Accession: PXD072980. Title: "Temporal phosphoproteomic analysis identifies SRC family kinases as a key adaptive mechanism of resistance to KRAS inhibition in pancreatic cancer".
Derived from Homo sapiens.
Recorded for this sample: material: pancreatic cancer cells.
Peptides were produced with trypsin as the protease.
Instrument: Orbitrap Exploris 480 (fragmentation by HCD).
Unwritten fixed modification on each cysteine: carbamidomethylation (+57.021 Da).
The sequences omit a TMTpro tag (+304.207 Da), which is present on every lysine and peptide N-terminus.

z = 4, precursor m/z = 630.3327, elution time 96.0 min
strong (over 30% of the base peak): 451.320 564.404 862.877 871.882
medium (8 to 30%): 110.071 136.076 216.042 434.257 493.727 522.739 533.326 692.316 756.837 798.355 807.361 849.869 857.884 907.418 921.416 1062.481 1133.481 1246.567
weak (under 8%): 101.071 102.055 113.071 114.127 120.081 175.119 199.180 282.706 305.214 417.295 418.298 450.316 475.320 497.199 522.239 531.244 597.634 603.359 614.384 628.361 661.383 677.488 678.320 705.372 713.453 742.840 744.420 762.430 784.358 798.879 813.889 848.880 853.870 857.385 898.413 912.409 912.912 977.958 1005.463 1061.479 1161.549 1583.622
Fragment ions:
| m/z | ion |
|---|---|
| 101.071 | immonium Q |
| 102.055 | immonium E |
| 110.071 | immonium H |
| 136.076 | immonium Y |
| 216.042 | immonium Y(ph) |
| 282.706 | y2^2 |
| 305.214 | intact tag |
| 434.257 | b1 |
| 451.320 | y1 |
| 497.199 | internal-HETE |
| 533.326 | b2 |
| 564.404 | y2 |
| 628.361 | y8-NH3^2 |
| 677.488 | y3 |
| 692.316 | b9^2 |
| 705.372 | b4 |
| 756.837 | b10^2 |
| 798.355 | b11-H2O^2 |
| 807.361 | b11^2 |
| 862.877 | b12-H2O^2 |
| 871.882 | b12^2 |
| 912.409 | b13-H2O^2 |
| 912.912 | b13-NH3^2 |
| 921.416 | b13^2 |
| 977.958 | b14^2 |
| 1133.481 | b7 |
| 1246.567 | b8 |
First choice: EVGDY[Phospho]GQLHETEVLLK (prob. 0.99)
Modified residues: phosphorylation on Y5
Calculated mass: 2517.3013 Da
Precursor mass error: +0.1 ppm
Explained intensity: 72%
Cleavages seen: 12 of 15
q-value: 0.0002
From protein: Tyrosine-protein kinase JAK2 (JAK2, O60674)